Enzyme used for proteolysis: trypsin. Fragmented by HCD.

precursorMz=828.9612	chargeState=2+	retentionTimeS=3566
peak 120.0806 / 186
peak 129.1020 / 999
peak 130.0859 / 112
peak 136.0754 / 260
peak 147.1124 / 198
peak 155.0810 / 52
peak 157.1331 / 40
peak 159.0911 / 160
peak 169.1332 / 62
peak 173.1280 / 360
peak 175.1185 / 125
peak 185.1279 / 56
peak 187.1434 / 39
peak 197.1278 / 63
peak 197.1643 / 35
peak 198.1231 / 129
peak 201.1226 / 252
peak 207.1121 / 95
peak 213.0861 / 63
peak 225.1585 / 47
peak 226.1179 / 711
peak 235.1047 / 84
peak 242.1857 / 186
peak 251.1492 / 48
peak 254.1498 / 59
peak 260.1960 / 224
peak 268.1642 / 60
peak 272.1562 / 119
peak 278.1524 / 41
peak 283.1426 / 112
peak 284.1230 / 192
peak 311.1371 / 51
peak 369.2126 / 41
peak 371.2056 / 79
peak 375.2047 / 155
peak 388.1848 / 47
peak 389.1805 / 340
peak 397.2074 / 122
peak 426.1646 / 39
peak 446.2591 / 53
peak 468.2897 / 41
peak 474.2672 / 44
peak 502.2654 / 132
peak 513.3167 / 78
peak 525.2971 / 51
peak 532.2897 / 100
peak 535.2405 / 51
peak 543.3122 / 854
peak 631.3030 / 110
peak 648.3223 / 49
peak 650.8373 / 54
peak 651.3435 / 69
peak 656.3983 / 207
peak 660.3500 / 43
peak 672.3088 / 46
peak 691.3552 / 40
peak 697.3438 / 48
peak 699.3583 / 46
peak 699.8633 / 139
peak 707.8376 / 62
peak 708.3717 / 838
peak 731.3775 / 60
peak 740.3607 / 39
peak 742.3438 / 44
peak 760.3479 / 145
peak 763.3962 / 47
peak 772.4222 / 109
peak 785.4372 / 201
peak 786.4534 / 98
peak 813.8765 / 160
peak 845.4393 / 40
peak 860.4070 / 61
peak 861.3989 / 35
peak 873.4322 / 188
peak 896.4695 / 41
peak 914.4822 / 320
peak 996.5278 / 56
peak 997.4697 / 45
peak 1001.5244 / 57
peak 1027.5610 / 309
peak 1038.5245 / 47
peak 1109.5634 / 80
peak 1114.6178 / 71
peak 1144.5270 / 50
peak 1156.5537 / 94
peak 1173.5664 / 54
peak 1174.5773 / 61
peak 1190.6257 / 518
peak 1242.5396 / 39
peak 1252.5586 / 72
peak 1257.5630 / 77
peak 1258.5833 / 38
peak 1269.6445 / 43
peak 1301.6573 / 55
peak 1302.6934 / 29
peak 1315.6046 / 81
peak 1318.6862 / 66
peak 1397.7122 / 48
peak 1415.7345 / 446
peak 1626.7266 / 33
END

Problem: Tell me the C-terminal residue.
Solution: Lysine, K.

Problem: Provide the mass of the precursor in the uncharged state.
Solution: M = (m/z − 1.00728) × 2 = 1655.908 Da.

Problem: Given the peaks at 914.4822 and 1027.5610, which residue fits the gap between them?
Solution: The difference is 113.0788, which corresponds to leucine or isoleucine (L/I), residue mass 113.0841.

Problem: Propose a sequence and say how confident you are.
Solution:
  LKPQYLEELPGQ[Deamidated]LK (high)

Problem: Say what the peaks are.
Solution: 129.1020 (y1-H2O), 543.3122 (y5), 708.3717 (y12^2), 226.1179 (PQ internal), 1190.6257 (y10), 1415.7345 (y12), 389.1805 (PQY internal), 914.4822 (y8), 1027.5610 (y9), 136.0754 (imm. Y), 260.1960 (y2), 656.3983 (y6), 785.4372 (y7), 147.1124 (y1), 284.1230 (PGQ[Deamidated] internal), 242.1857 (b2), 760.3479 (PQYLEE internal), 699.8633 (y12-NH3^2), 502.2654 (PQYL internal), 198.1231 (PQ-CO internal), 397.2074 (ELPG internal), 130.0859 (y1-NH3), 631.3030 (PQYLE internal), 772.4222 (y13^2), 1114.6178 (b9), 651.3435 (y11-H2O^2 iso1), 1318.6862 (y11), 268.1642 (LPG internal), 1001.5244 (b8), 1301.6573 (y11-NH3), 650.8373 (y11-H2O^2), 446.2591 (y4), 155.0810 (PG internal), 535.2405 (YLEE internal), 1397.7122 (b12), 225.1585 (b2-NH3), 896.4695 (y8-H2O)
Looks chimeric with: TVAYFYDPDVGNFHYGAGHPMK (3+, m/z 829.38): 201.1226 (b2), 278.1524 (y2), 375.2047 (y3), 697.3438 (y7), 860.4070 (y8), 997.4697 (y9), 1144.5270 (y10), 1626.7266 (b14)